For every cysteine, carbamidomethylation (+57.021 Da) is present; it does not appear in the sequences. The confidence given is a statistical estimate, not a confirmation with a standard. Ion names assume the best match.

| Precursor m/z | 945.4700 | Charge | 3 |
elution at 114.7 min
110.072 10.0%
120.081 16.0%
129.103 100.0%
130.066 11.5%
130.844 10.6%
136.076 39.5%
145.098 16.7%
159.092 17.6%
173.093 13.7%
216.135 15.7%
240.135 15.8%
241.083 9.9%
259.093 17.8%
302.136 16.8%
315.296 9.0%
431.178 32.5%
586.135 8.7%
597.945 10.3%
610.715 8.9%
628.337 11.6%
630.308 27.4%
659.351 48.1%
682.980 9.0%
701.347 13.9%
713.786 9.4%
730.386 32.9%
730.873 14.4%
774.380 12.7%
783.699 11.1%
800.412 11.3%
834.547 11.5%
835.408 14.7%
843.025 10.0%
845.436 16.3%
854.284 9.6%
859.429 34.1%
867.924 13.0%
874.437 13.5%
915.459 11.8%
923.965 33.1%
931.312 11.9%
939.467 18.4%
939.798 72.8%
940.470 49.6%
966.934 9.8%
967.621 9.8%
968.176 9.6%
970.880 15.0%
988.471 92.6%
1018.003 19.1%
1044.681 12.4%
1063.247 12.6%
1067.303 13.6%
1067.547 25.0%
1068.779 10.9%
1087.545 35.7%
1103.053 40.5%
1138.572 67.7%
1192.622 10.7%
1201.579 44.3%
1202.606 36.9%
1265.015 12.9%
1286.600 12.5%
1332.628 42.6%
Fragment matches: 145.098 a2 | 159.092 imm W | 173.093 b2 | 216.135 SK internal | 241.083 EE-H2O internal | 259.093 EE internal | 302.136 b3 | 431.178 b4 | 630.308 b6 | 659.351 y7 | 701.347 b7 | 730.386 y8 | 730.873 y14 2+ | 774.380 y15 2+ | 800.412 b8 | 859.429 y9 | 874.437 b16 2+ | 915.459 b17-NH3 2+ | 923.965 b17 2+ | 939.467 precursor-H2O 3+ | 939.798 precursor-NH3 3+ | 988.471 y10 | 1018.003 y19 2+ | 1067.547 y20 2+ | 1087.545 y11 | 1103.053 y21 2+ | 1138.572 y22 2+ | 1201.579 y12 | 1202.606 y23 2+ | 1332.628 y13
Leading candidate: TAEEKAAVTSLWSKMNVEEAGGEALGR
How sure: 0.99
Modified residues: none
Precursor mass error: -1.2 ppm
Share of listed intensity explained: 62%
Protein match: Hemoglobin subunit epsilon (HBE1, P02100)
Protein positions: 5-31
Organism: Homo sapiens
Order not shown by the fragments: T1-A2, T9-W12, G21-R27

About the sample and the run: Biological source: Homo sapiens. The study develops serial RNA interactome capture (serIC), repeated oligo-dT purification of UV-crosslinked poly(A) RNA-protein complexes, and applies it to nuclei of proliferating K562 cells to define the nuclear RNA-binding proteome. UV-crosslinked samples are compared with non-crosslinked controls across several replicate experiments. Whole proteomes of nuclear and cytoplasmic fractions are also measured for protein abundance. MS2 fragmentation method: HCD.